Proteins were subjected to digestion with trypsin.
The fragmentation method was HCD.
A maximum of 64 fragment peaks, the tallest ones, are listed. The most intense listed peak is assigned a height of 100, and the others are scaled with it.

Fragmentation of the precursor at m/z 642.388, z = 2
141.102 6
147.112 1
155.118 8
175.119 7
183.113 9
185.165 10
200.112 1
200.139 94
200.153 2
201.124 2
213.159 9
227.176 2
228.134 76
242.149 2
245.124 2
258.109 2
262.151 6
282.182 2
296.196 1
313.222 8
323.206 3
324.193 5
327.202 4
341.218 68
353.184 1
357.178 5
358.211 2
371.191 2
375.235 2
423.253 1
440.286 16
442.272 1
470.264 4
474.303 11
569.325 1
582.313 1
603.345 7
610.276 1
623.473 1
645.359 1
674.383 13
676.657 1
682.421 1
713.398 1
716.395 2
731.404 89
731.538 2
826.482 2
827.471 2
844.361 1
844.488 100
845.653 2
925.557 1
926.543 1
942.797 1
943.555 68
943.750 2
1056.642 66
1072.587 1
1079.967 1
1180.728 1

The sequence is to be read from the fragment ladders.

The precursor sits at m/z 642.388 with charge 2+, so the neutral mass is 1282.761 Da.

Beginning at water plus a proton (19.018), read the y ions from the C-terminus:
y1 175.119: +156.101 = R
y2 262.151: +87.032 = S
y3 375.235: +113.084 = L/I
y4 474.303: +99.068 = V
y5 603.345: +129.042 = E
y6 674.383: +71.038 = A
y7 731.404: +57.021 = G
y8 844.488: +113.084 = L/I
y9 943.555: +99.067 = V
y10 1056.642: +113.087 = L/I
Going from the last y ion to the whole peptide (MH+): 227.13 = a mass that would fit A + R, or L/I + N, or Q + V

b-ion series, N-terminus onward, starting at 1.007 (a proton):
b2 228.134: +227.127 = a mass that would fit A + R, or L/I + N, or Q + V
b3 341.218: +113.084 = L/I
b4 440.286: +99.068 = V

Sequence with mass gaps: (227.127 Da)LVLGAEVLSR. L = Leu or Ile.

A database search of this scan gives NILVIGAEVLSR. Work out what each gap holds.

NI accounts for the 227.127 gap (calc. 227.127).
Whole peptide: calculated 1282.761 Da, measured 1282.761.

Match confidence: 99%
Peaks accounted for:
175.119: y(1)
183.113: internal-LS-H2O
185.165: internal-LV-CO
200.139: a(2)
201.124: internal-LS
213.159: internal-LV
227.176: internal-IL
228.134: b(2)
242.149: internal-IGA
245.124: y(2)-NH3
258.109: internal-GAE
262.151: y(2)
313.222: a(3)
323.206: b(3)-H2O
324.193: b(3)-NH3
341.218: b(3)
357.178: internal-GAEV
358.211: y(3)-NH3
371.191: internal-IGAE
375.235: y(3)
440.286: b(4)
474.303: y(4)
603.345: y(5)
674.383: y(6)
713.398: y(7)-H2O
731.404: y(7)
826.482: y(8)-H2O
844.488: y(8)
943.555: y(9)
1056.642: y(10)